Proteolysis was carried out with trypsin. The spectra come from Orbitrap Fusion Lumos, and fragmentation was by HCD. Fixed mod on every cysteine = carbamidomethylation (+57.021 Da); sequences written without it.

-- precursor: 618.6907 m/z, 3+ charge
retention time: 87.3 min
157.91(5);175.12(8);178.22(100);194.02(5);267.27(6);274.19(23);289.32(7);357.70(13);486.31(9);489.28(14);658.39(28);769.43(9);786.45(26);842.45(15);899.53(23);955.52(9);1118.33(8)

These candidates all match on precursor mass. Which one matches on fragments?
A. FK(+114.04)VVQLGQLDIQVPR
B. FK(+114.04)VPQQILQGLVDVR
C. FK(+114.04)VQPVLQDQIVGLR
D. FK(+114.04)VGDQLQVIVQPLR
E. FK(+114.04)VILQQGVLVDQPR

B (FK(+114.04)VPQQILQGLVDVR).

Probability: 99%
Identified fragments:
175.12: y1
274.19: y2
357.70: b5²⁺
489.28: b3
658.39: y6
786.45: y7
842.45: b6
899.53: y8